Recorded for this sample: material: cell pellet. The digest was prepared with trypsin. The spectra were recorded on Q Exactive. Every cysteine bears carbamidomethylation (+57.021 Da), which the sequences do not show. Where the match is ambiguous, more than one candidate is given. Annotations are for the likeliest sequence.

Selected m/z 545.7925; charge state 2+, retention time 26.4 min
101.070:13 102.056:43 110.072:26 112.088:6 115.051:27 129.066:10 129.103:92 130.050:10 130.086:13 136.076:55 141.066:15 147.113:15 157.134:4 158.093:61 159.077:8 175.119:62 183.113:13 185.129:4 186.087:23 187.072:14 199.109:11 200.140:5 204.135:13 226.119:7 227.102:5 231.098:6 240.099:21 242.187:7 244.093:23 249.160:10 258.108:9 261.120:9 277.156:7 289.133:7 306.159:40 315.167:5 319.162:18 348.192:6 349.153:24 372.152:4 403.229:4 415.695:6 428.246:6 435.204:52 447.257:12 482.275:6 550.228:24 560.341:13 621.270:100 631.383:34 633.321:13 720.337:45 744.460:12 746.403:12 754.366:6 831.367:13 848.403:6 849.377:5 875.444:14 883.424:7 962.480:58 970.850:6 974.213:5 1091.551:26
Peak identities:
- 175.119: y1
- 403.229: y3
- 633.321: y5
- 746.403: y6
- 875.444: y7
- 962.480: y8
- 158.093: y1-NH3
- 199.109: b2-NH3
- 102.056: imm. E
- 112.088: imm. R-NH3
Assignment: KSELTELDR
Match probability: 0.99
Mods: none
Formula: C45H79N13O18
Theoretical neutral mass: 1089.5666 Da
Error: +3.5 ppm
Order not shown by the fragments: T5-E6, L7-D8
Probably mixed in: GGEQVADEMR (2+, m/z 546.25): b2 115.051, b3 244.093, y2 306.159, b4 372.152, y3 435.204, y4 550.228, y5 621.270, y6 720.337